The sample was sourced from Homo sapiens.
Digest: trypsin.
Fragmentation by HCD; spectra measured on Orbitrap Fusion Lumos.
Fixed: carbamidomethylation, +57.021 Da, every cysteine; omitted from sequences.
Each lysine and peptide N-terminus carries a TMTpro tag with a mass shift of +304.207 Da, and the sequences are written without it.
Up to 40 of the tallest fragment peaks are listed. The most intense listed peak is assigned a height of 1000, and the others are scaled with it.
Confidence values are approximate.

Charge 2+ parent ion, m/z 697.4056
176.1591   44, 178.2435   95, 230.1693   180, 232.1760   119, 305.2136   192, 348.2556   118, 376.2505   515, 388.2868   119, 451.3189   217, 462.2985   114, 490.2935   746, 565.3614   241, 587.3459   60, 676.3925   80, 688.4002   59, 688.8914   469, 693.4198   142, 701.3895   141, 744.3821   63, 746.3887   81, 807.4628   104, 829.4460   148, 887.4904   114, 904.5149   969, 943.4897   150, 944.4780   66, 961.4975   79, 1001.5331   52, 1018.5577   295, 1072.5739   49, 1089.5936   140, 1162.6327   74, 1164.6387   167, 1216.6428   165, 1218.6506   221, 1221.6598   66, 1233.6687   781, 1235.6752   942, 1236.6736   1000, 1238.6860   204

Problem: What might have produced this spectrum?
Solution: ANPNQNK, probability 99%

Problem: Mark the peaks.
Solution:
904.5149 y5
490.2935 b2
376.2505 b1
688.8914 parent-NH3^2
1018.5577 y6
565.3614 y2
451.3189 y1
305.2136 tag ion
943.4897 b6
829.4460 b5
693.4198 y3
701.3895 b4
348.2556 a1
462.2985 a2
887.4904 y5-NH3
807.4628 y4
676.3925 y3-NH3
587.3459 b3
688.4002 parent-H2O^2
1001.5331 y6-NH3

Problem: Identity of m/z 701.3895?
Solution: m/z 701.3895: b4, the first 4 residues (ANPN), charge 1+.